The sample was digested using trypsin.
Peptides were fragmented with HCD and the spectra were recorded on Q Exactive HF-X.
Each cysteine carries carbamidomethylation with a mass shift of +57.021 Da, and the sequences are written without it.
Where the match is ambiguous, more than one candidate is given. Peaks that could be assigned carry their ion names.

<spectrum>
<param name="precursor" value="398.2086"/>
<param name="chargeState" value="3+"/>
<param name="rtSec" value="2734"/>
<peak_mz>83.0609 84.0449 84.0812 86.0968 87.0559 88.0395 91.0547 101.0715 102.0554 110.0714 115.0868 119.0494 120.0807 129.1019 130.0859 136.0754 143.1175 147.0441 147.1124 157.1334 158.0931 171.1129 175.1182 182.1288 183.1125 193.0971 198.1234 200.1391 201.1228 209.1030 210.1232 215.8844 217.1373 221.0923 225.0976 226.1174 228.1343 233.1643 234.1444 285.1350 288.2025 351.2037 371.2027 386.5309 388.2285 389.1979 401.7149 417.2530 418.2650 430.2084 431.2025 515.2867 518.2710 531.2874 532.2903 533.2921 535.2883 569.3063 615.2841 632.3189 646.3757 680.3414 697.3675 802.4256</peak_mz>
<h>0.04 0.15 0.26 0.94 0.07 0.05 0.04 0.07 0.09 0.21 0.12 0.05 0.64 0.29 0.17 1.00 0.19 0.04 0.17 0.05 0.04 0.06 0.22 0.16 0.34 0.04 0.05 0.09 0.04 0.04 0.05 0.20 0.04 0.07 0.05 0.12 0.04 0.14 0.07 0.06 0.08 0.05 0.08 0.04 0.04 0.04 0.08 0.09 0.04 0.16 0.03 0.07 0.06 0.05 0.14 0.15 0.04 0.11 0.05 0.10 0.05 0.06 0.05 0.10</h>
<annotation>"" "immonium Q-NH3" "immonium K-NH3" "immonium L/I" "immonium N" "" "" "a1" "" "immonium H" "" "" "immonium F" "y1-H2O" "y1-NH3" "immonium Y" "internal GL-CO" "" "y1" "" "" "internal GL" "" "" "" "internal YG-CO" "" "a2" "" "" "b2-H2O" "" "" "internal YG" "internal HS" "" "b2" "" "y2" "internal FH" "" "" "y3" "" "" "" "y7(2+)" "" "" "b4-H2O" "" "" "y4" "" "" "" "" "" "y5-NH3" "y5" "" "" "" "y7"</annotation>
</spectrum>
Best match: QVYGLNFHSK (high)
PTMs: none; Error: +0.3 ppm